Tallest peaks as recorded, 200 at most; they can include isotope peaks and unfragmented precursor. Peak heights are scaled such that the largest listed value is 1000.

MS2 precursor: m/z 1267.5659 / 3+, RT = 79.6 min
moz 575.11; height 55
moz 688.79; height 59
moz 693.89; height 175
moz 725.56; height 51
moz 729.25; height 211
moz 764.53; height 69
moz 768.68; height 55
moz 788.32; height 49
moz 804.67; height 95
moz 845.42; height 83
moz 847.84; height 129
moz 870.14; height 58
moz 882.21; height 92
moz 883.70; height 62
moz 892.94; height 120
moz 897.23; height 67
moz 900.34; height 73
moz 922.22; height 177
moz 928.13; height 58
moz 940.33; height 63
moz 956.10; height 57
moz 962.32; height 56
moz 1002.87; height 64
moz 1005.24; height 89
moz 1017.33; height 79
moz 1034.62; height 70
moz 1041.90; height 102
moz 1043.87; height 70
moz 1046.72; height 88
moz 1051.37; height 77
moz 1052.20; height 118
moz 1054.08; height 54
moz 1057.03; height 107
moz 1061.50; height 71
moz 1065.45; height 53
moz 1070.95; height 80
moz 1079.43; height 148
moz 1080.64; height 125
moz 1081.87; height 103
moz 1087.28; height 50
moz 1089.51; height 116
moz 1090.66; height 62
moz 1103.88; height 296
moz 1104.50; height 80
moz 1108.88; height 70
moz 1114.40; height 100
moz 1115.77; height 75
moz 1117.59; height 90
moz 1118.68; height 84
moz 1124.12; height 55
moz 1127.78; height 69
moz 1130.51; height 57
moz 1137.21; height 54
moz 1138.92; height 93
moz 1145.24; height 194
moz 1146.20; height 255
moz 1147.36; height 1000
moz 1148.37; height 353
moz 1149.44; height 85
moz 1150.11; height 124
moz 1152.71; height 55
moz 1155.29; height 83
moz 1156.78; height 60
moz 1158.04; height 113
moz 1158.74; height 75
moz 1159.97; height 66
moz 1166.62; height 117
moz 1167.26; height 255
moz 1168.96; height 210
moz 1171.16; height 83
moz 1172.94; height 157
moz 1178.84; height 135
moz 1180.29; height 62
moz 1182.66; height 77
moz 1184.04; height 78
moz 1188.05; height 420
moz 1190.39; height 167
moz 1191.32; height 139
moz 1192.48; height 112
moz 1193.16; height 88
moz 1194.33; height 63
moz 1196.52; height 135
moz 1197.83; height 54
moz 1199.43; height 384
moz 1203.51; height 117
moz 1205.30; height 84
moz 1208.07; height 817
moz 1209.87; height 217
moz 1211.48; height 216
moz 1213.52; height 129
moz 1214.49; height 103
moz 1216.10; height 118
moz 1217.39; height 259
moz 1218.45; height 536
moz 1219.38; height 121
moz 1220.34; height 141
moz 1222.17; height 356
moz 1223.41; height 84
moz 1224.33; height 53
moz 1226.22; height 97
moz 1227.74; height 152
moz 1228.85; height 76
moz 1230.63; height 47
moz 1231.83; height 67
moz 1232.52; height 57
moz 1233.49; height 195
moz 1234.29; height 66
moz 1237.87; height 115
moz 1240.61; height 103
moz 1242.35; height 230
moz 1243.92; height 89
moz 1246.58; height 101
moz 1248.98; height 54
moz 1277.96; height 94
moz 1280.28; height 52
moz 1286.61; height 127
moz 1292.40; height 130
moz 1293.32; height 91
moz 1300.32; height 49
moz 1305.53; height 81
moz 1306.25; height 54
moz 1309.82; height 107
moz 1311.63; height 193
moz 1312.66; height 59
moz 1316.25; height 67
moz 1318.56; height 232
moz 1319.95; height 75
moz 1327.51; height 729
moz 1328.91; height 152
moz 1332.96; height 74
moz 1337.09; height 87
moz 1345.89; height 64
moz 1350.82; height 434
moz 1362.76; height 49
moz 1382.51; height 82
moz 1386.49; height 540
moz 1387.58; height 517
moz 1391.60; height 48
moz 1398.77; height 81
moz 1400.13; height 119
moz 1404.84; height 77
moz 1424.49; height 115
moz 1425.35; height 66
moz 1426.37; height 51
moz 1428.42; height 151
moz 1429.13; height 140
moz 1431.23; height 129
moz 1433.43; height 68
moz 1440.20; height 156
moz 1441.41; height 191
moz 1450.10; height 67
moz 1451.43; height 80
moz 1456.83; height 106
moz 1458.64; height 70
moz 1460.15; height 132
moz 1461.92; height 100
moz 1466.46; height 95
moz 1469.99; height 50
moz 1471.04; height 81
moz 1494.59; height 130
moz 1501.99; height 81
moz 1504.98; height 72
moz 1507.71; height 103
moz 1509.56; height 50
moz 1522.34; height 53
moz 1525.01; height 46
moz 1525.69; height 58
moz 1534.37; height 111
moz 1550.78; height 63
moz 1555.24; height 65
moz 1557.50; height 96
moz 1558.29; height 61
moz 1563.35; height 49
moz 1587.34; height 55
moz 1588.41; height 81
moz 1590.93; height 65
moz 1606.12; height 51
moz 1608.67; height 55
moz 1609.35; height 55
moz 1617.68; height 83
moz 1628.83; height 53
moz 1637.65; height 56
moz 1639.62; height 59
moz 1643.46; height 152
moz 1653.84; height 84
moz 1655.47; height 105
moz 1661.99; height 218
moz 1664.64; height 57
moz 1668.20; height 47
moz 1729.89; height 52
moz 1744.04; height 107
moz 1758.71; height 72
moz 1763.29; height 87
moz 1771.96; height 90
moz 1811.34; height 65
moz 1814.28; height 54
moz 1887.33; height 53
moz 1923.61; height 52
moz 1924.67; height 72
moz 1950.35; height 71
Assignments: 922.22 is y8, 1147.36 is y10 +PQ, 1218.45 is y11 +A, 1386.49 is y13 +PA, 693.89 is y13++, 1643.46 is y16 +GEA, 1217.39 is y24++, 1280.28 is b11, 1424.49 is b13 +SG, 1608.67 is b15 +AL, 1923.61 is b18 +SDL, 1079.43 is b20++ +SF, 1208.07 is b23++ +GEA, 1327.51 is b26++ +PAA, 1440.20 is b28++ +PQ, 1148.37 is y10 13C, 1219.38 is y11 13C, 1387.58 is y13 13C, 1425.35 is b13 13C, 1924.67 is b18 13C
Proposed peptide: DASSYLM[Oxidation]MEHVSGALSDLSFGEAPAAPQPSMSSEER
Confidence in the match: 0.55
Close rivals: DASSYLMM[Oxidation]EHVSGALSDLSFGEAPAAPQPSMSSEER (confidence 0.35)
Localization is not certain.
Precursor neutral mass: 3799.676 Da

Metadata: The protease used was trypsin. The data were collected using CID fragmentation. Low-resolution MS/MS; allow 0.5 m/z on fragment masses.